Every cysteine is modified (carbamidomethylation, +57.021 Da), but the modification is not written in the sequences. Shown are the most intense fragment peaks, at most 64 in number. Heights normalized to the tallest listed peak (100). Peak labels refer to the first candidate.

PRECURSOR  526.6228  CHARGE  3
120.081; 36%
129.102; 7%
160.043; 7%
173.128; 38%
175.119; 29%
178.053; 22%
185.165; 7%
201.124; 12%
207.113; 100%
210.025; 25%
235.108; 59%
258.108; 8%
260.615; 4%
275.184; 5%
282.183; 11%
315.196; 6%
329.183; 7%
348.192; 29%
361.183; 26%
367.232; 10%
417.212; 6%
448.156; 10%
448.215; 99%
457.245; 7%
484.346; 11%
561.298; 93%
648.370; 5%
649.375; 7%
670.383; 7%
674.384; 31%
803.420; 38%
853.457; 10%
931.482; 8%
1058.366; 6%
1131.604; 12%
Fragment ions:
| m/z | ion |
|---|---|
| 175.12 | y1 |
| 361.18 | y3 |
| 448.22 | y4 |
| 561.30 | y5 |
| 674.38 | y6 |
| 803.42 | y7 |
| 931.48 | y8 |
| 1131.60 | y10 |
| 235.11 | b2 |
| 348.19 | b3 |
| 329.18 | y6-NH3++ |
| 457.25 | y8-H2O++ |
| 207.11 | a2 |
| 173.13 | internal SL-CO |
| 201.12 | internal SL |
| 258.11 | internal QE |
| 120.08 | imm. F |
Ranking:
#1 SFLVSLQEIISGER | 99%
Precursor error: +0.3 ppm; Backbone bonds with an ion: 10 of 13; From protein: Zinc finger ZPR1-type domain-containing protein (NEMVEDRAFT_v1g186301, A7S6J5); Location: 369-382; Observed mass: 1576.847 Da; Order not shown by the fragments: S1-F2, S5-L6, G12-E13

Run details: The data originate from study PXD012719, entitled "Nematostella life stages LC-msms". The sample was sourced from Nematostella vectensis. The digesting enzyme was trypsin. How were the spectra acquired? On Q Exactive, using HCD.